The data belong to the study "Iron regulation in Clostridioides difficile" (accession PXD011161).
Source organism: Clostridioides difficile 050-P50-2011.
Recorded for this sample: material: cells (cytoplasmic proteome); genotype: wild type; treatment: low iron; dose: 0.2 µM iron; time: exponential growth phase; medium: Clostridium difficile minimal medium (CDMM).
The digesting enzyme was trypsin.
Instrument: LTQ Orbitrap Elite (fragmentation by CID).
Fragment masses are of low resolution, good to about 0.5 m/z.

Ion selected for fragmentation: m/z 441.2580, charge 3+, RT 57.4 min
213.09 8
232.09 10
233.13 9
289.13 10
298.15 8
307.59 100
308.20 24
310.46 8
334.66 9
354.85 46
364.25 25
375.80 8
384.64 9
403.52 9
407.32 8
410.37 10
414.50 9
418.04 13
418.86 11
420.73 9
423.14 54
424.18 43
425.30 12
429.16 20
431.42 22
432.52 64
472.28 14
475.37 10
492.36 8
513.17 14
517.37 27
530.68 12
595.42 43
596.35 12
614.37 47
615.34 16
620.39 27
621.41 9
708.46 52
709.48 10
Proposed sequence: RIPVELPDLGGR, probability 0.99
PTMs: none; Formula: C58H100N18O17; Monoisotopic mass: 1320.7514 Da; Mass error: +0.6 ppm; Explained intensity: 51%; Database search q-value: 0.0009; Residues the ladder does not order: R1-V4, D8-L9, G11-R12
Annotation: 307.59 = y6^2+ | 708.46 = b6 | 614.37 = y6 | 354.85 = b6^2+ | 595.42 = b5 | 517.37 = y5 or b9^2+ | 364.25 = y7^2+ | 429.16 = y8^2+ | 615.34 = y6 isotope | 596.35 = b5 isotope | 232.09 = y2 | 289.13 = y3 | 709.48 = b6 isotope | 403.52 = b7^2+ | 298.15 = b5^2+